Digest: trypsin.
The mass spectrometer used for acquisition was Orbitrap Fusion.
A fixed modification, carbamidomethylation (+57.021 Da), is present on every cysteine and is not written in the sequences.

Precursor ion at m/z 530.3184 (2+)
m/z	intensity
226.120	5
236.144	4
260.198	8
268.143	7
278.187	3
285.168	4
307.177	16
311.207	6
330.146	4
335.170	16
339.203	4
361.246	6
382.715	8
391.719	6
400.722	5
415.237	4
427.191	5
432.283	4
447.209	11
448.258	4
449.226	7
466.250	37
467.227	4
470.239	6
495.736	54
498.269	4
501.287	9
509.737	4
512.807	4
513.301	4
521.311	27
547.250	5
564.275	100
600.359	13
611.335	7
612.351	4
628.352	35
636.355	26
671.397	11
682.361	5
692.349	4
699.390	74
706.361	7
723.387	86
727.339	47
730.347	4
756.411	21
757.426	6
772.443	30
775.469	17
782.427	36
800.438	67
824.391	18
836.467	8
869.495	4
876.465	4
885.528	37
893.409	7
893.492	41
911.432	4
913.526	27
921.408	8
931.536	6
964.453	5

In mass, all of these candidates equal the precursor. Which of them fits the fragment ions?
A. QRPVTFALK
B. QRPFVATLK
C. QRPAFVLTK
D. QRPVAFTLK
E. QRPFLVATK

QRPFVATLK (B). Matched b and y ions: 6 for A, 10 for B, 5 for C, 8 for D and 3 for E.

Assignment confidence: 99%
Assignments:
m/z 260.198: y2
m/z 361.246: y3
m/z 432.283: y4
m/z 775.469: y7
m/z 285.168: b2
m/z 628.352: b5
m/z 699.390: b6
m/z 800.438: b7
m/z 400.722: b7²⁺
m/z 913.526: b8
m/z 268.143: b2-NH3
m/z 611.335: b5-NH3
m/z 682.361: b6-NH3
m/z 782.427: b7-H2O
m/z 391.719: b7-H2O²⁺
m/z 448.258: b8-H2O²⁺
m/z 600.359: a5
m/z 671.397: a6
m/z 772.443: a7
m/z 885.528: a8
m/z 521.311: precursor-H2O²⁺
m/z 415.237: int(PFVA)